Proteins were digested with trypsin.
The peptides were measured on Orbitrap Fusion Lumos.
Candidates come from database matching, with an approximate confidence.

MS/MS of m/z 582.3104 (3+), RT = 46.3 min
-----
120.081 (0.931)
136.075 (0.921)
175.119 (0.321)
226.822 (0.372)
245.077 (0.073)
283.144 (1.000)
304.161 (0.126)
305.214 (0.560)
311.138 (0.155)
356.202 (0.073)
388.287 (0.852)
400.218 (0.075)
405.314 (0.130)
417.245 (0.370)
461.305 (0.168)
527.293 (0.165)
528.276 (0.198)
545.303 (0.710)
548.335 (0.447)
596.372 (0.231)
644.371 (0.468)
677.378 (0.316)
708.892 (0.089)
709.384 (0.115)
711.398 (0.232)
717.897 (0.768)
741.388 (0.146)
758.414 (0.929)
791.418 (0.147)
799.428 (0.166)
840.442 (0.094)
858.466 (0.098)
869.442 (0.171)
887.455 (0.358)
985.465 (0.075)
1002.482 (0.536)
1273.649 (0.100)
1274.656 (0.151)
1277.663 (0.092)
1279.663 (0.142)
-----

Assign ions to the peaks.
175.119	y1 +R
304.161	y2 +E
417.245	y3 +L
545.303	y4 +Q
644.371	y5 +V
758.414	y6 +N
887.455	y7 +E
1002.482	y8 +D
717.897	y9^2+ +K[TMTpro]
799.428	y10^2+ +Y
311.138	b2 +FY
858.466	b4 +K[TMTpro]D
400.218	y3-17
527.293	y4-18
528.276	y4-17
741.388	y6-17
869.442	y7-18
985.465	y8-17
708.892	y9-18^2+
709.384	y9-17^2+
283.144	a2
245.077	internal DE
548.335	internal K[TMTpro]D
596.372	internal YK[TMTpro]
677.378	internal K[TMTpro]DE
711.398	internal YK[TMTpro]D
791.418	internal K[TMTpro]DEN
840.442	internal YK[TMTpro]DE
120.081	F immonium
136.075	Y immonium
305.214	cleaved tag

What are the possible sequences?
  FYK[TMTpro]DENVQLER 99%